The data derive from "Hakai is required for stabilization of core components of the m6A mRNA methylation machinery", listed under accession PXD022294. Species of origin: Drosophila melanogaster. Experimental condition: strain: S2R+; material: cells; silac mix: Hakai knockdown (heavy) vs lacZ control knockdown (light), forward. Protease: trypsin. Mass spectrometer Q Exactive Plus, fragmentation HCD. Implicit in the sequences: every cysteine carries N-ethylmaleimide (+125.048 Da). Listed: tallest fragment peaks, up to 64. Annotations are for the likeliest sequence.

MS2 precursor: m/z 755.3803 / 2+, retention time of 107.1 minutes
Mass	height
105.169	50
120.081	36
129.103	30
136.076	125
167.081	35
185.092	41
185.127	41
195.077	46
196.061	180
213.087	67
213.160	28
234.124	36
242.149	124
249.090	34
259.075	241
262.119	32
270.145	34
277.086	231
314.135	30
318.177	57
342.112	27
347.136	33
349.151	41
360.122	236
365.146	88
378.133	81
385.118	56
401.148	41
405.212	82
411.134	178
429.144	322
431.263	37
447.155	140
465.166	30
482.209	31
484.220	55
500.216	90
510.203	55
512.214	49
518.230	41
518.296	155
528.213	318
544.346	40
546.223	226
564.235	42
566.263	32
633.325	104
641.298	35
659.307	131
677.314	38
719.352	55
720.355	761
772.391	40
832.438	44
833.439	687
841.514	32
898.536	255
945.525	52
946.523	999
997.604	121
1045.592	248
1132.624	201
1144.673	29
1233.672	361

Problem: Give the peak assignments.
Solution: 946.523 is y8, 720.355 is y6, 833.439 is y7, 1233.672 is y11, 1045.592 is y9, 259.075 is b2-H2O, 360.122 is b3-H2O, 277.086 is b2, 546.223 is b5-H2O, 1132.624 is y10, 518.296 is y4, 447.155 is b4-H2O, 659.307 is b6-H2O, 136.076 is imm. Y, 242.149 is y2, 633.325 is y5, 405.212 is y3, 378.133 is b3, 213.087 is b2-CH4SO, 564.235 is b5, 185.127 is y1, 772.391 is b7-H2O, 677.314 is b6, 249.090 is a2, 314.135 is b3-CH4SO, 465.166 is b4, 213.160 is internal VL

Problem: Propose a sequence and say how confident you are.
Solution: EM[Oxidation]TSVLISDLYGR[Label:13C(6)15N(4)] - 99%

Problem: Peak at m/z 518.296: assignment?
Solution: The ion y4 gives the peak at m/z 518.296; it corresponds to the last 4 residues (LYGR), charge 1+.

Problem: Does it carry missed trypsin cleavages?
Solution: Missed cleavages: none.